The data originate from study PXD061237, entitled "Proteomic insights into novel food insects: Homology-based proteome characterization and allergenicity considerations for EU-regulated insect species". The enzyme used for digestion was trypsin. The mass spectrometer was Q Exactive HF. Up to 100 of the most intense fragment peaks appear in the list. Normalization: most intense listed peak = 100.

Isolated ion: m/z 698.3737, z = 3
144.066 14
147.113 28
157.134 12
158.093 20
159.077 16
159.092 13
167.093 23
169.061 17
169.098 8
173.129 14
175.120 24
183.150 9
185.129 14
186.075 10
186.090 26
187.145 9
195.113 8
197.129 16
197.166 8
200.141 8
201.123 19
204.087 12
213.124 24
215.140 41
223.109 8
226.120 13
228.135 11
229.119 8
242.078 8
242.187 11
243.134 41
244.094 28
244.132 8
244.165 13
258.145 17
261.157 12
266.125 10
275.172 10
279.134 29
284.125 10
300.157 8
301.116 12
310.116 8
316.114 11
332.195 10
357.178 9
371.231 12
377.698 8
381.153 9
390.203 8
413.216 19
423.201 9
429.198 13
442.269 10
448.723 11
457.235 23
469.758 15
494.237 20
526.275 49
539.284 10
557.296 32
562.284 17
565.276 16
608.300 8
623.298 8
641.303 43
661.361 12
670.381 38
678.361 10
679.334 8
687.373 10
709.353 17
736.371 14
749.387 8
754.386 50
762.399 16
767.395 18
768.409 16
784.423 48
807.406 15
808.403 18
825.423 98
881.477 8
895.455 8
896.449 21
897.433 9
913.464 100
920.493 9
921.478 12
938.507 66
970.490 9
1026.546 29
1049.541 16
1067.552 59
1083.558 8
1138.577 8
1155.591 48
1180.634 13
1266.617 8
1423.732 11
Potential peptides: {"KLEADINELEIALDH[Carbamidomethyl]ANK": "75%"}
Measured neutral mass: 2092.099 Da
Interpreted peaks:
ion	m/z
y1	147.11
int(IA-CO)	157.13
int(AN-CO)	158.09
int(IA)	185.13
int(AN)	186.09
int(IN-CO)	200.14
int(DI-CO)	201.12
b4-NH3++	213.12
int(LE-CO)	215.14
int(IN)	228.14
int(DI)	229.12
b2	242.19
int(LE)	243.13
int(NE)	244.09
y2-NH3	244.13
y2	261.16
int(H[Carbamidomethyl]A)	266.13
int(ADI)	300.16
int(DH[Carbamidomethyl])	310.12
int(EAD)	316.11
y3	332.20
int(INE)	357.18
b3	371.23
y6++	377.70
int(DH[Carbamidomethyl]A)	381.15
y7++	413.22
int(LDH[Carbamidomethyl])	423.20
int(LEAD)	429.20
b4	442.27
b8-NH3++	448.72
b8++	457.24
y8++	469.76
int(ALDH[Carbamidomethyl])	494.24
y4	526.28
b5-H2O	539.28
b5	557.30
y5-H2O	623.30
y5	641.30
b12-H2O++	661.36
b6	670.38
y6-H2O	736.37
y6	754.39
b7-NH3	767.40
b7	784.42
y7-H2O	807.41
y7-NH3	808.40
y7	825.42
b8-H2O	895.46
b8-NH3	896.45
b8	913.46
y8-H2O	920.49
y8-NH3	921.48
y8	938.51
b9	1026.55
y9-H2O	1049.54
y9	1067.55
b10-NH3	1138.58
b10	1155.59
y10	1180.63
y12	1423.73